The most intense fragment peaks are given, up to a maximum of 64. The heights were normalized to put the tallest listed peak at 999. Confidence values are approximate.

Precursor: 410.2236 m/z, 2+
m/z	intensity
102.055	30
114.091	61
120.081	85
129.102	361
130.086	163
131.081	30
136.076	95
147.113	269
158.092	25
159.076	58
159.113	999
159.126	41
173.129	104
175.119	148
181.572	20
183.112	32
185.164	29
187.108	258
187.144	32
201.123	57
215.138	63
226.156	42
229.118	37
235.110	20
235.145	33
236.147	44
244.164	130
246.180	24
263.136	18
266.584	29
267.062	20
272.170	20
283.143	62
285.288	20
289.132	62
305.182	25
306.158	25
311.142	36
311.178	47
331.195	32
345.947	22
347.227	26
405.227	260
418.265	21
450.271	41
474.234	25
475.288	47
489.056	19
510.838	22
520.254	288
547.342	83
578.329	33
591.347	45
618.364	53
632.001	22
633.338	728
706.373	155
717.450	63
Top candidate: SVLDVMR
How sure: 0.98
Could also be: none found
Monoisotopic mass: 818.4320 Da; Precursor mass error: +0.8 ppm; Intensity explained: 51%; Bonds covered: 5 of 6; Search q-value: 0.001; Order not shown by the fragments: S1-V2
Matched peaks: 158.092: y1-NH3, 159.113: a2, 175.119: y1, 187.108: b2, 201.123: int(LD-CO), 229.118: int(LD), 289.132: y2-NH3, 306.158: y2, 405.227: y3, 520.254: y4, 633.338: y5

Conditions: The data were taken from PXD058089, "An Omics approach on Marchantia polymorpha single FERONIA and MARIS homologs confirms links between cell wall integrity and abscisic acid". Sample source (organism): Marchantia polymorpha. Sample details: run type: fraction series; material: thallus with rhizoids; pooled conditions: Tak-1, Tak-2, Mpfer-1, Mpmri-1; extract: strong cation exchange fractionation; fraction: SCX fraction 7. Proteins were cut into peptides with trypsin. The instrument was Q Exactive Plus, and the fragmentation method was HCD.